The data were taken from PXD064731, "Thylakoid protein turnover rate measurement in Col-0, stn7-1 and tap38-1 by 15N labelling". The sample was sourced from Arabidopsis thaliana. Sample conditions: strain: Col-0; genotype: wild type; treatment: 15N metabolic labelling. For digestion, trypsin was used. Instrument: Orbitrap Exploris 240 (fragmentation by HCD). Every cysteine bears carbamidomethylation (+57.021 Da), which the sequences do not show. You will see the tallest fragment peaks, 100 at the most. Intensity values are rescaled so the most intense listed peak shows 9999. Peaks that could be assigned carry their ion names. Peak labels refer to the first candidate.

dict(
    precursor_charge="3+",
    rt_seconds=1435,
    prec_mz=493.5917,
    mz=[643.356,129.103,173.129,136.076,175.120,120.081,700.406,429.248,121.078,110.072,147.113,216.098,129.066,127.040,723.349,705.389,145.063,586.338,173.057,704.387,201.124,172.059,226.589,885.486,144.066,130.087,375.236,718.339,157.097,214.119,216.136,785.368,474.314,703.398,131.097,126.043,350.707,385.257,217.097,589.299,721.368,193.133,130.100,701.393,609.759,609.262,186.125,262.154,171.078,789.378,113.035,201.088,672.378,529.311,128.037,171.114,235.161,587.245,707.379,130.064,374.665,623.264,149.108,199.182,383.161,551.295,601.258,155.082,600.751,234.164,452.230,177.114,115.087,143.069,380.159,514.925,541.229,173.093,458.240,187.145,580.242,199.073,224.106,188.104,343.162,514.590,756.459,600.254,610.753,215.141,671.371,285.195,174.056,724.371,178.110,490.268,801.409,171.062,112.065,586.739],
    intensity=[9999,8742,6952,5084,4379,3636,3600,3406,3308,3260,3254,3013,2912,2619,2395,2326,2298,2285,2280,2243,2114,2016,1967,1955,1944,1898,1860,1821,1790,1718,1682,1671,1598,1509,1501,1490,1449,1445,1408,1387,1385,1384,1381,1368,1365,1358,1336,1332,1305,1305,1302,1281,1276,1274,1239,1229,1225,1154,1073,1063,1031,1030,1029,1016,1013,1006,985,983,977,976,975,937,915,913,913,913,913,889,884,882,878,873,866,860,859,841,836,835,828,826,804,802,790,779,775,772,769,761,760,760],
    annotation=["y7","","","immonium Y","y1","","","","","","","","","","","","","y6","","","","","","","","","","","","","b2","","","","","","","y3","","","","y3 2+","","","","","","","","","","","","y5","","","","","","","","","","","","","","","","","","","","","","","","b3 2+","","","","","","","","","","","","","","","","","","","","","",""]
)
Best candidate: SKEGYASIGGGSPLR
Certainty: 98%
Modifications: none | Monoisotopic mass: 1477.7525 Da | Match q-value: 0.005 | Observed mass: 1477.753 Da